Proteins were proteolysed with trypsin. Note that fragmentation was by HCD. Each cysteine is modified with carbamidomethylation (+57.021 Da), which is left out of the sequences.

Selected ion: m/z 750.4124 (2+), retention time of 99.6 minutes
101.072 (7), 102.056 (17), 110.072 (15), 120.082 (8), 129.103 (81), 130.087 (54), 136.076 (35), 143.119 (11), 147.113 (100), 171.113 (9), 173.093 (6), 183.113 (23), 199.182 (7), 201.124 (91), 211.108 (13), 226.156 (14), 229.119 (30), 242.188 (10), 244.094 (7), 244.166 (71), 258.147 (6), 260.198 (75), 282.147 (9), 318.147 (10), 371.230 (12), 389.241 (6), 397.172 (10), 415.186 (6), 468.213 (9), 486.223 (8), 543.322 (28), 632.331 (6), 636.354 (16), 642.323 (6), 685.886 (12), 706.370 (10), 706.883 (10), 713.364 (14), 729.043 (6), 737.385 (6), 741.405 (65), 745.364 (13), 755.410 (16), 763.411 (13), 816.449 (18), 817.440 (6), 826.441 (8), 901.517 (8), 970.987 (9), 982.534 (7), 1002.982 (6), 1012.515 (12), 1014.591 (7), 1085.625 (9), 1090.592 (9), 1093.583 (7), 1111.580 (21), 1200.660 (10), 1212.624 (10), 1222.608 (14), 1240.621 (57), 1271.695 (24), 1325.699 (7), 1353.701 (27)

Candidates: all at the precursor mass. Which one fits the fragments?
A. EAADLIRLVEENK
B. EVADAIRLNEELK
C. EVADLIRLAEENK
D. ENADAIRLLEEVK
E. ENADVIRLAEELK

Option B: EVADAIRLNEELK. Count the b and y ions that match: 3 for A, 20 for B, 10 for C, 4 for D and 9 for E.

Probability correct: 99%
Peak assignments: a1 (102.056); y1-18 (129.103); y1-17 (130.087); VA-28 internal (143.119); y1 (147.113); VA internal (171.113); a2 (201.124); b2-18 (211.108); b2 (229.119); y2-18 (242.188); NE internal (244.094); y2 (260.198); b3-18 (282.147); y3-18 (371.230); y3 (389.241); b4-18 (397.172); b4 (415.186); b5-18 (468.213); b5 (486.223); y9^2 (543.322); y5 (632.331); y11^2 (636.354); y12^2 (685.886); b7-18 (737.385); precursor-18^2 (741.405); b7 (755.410); y7 (901.517); b9 (982.534); y8 (1014.591); y9 (1085.625); b10-18 (1093.583); b10 (1111.580); y10 (1200.660); a11 (1212.624); b11-18 (1222.608); b11 (1240.621); y11 (1271.695); b12 (1353.701)